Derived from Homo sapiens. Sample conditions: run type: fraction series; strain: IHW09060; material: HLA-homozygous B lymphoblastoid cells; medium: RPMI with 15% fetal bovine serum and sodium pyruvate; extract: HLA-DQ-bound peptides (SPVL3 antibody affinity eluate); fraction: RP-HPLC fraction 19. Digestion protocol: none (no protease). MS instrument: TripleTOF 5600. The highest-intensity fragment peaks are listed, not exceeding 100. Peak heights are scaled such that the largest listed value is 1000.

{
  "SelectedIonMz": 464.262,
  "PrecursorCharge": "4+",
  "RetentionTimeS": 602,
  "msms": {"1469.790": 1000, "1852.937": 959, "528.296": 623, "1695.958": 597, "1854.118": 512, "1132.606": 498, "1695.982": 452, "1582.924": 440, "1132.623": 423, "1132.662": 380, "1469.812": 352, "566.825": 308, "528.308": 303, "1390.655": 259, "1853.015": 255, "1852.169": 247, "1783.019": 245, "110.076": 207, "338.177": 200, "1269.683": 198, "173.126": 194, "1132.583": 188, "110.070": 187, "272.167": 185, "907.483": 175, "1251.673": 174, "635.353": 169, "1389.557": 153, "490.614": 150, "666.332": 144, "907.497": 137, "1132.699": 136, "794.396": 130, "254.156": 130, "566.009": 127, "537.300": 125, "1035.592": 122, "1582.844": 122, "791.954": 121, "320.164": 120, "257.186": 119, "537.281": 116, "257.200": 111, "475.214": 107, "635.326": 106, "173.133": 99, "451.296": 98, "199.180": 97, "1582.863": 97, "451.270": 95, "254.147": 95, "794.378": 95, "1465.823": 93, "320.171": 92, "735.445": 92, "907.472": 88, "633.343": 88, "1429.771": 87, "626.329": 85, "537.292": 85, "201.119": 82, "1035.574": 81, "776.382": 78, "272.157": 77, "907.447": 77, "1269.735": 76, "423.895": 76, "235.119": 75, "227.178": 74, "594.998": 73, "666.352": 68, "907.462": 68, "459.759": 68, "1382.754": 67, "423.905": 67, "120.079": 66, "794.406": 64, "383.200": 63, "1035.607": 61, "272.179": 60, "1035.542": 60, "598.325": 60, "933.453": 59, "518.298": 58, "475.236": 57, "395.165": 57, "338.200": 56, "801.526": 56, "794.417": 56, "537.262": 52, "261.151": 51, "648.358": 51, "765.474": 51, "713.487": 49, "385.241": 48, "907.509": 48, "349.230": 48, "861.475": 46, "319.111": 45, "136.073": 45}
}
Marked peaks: 272.167 is y2, 537.292 is y4, 666.332 is y5, 794.396 is y6, 907.472 is y7, 1035.574 is y8, 518.298 is y8^2+, 1132.623 is y9, 566.825 is y9^2+, 1269.683 is y10, 635.353 is y10^2+, 423.895 is y10^3+, 1382.754 is y11, 1469.790 is y12, 490.614 is y12^3+, 1695.958 is y14, 566.009 is y14^3+, 1783.019 is y15, 594.998 is y15^3+, 272.157 is b3, 385.241 is b4, 1582.863 is b14, 791.954 is b14^2+, 528.296 is b14^3+, 383.200 is y3-NH3, 776.382 is y6-H2O, 1251.673 is y10-H2O, 626.329 is y10-H2O^2+, 254.147 is b3-H2O, 459.759 is parent-H2O^4+, 320.171 is internal-SIH-H2O, 338.177 is internal-SIH, 395.165 is internal-QEH, 451.270 is internal-ISIH, 110.070 is immonium H
Candidates, best first:
1. ASIISIHPKIQEHQPR, 0.99
Elemental formula: C82H136N26O23
Monoisotopic mass: 1853.0272 Da
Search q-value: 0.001
Protein match: Serine incorporator 3 (SERINC3, Q13530)
Organism: Homo sapiens
Order not fixed by the main ion series: H13-Q14, P15-R16